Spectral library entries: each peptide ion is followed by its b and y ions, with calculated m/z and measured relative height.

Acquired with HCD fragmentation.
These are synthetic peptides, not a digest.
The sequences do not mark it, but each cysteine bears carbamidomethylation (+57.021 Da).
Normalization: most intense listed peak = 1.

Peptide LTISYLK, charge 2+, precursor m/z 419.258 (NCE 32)
147.113;0.330 y1
215.139;0.530 b2
260.197;0.600 y2
423.260;0.360 y3
510.292;0.930 y4
578.318;0.030 b5
623.376;1.000 y5
724.424;0.940 y6

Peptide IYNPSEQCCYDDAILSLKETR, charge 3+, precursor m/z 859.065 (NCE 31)
175.119;0.200 y1
276.167;0.480 y2
277.155;0.640 b2
367.214;0.180 y6^2
391.198;0.240 b3
405.209;0.260 y3
423.756;0.180 y7^2
515.816;0.040 y9^2
533.304;0.410 y4
630.843;0.070 y11^2
646.388;0.300 y5
712.375;0.130 y12^2
733.420;0.960 y6
792.390;0.150 y13^2
846.504;1.000 y7
872.406;0.260 y14^2
936.435;0.190 y15^2
959.588;0.370 y8
1000.956;0.150 y16^2
1030.625;0.360 y9
1044.472;0.190 y17^2
1092.999;0.800 y18^2
1145.652;0.300 y10
1150.020;0.110 y19^2
1150.514;0.140 b19^2
1260.679;0.300 y11
1423.743;0.240 y12
1583.773;0.150 y13
1743.804;0.090 y14

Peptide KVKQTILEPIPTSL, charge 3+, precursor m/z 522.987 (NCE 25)
132.102;0.610 y1
219.134;0.820 y2
320.182;0.030 y3
349.732;0.060 b6^2
406.274;0.020 b7^2
417.234;0.320 y4
470.795;0.150 b8^2
519.321;0.320 b9^2
575.863;1.000 b10^2
624.390;0.080 b11^2
627.371;0.020 y6
674.914;0.550 b12^2
698.456;0.040 b6
718.430;0.450 b13^2
811.540;0.030 b7
940.583;0.080 b8
1150.719;0.200 b10

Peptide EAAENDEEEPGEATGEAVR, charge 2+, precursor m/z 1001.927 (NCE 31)
175.119;0.080 y1
201.087;0.170 b2
272.124;0.050 b3
274.187;0.020 y2
345.224;0.080 y3
401.167;0.030 b4
474.267;0.020 y4
531.289;0.080 y5
630.237;0.030 b6
632.336;0.080 y6
703.373;0.140 y7
759.279;0.030 b7
832.416;0.030 y8
888.322;0.030 b8
889.437;0.050 y9
986.490;1.000 y10
1115.533;0.220 y11
1244.575;0.120 y12
1373.618;0.060 y13
1488.645;0.050 y14
1602.688;0.070 y15

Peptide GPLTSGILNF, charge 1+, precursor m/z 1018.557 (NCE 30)
155.081;0.354 b2
268.166;0.367 b3
280.129;0.253 y2
369.213;0.456 b4
393.213;0.380 y3
456.245;0.456 b5
513.267;0.658 b6
563.319;0.329 y5
626.351;1.000 b7
739.435;0.405 b8
853.478;0.190 b9

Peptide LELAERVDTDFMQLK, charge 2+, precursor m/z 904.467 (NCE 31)
147.113;0.440 y1
243.134;0.260 b2
260.197;0.560 y2
356.218;0.070 b3
388.255;0.190 y3
519.296;0.080 y4
571.788;0.230 b10^2
626.821;0.110 y10^2
645.322;0.220 b11^2
666.364;0.490 y5
710.842;0.070 b12^2
712.399;0.070 b6
726.861;0.060 y12^2
774.872;0.230 b13^2
783.403;0.350 y13^2
811.467;0.050 b7
882.439;0.330 y7
926.494;0.420 b8
997.466;0.060 y8
1142.569;1.000 b10
1289.637;0.670 b11
1420.678;0.610 b12
1548.736;0.500 b13
1661.820;0.220 b14

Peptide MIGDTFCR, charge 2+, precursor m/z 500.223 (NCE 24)
175.119;0.010 y1
245.132;0.170 b2
302.153;0.010 b3
434.703;0.040 y7^2
482.218;0.030 y3
583.266;0.100 y4
698.293;0.050 y5
755.314;1.000 y6
868.398;0.120 y7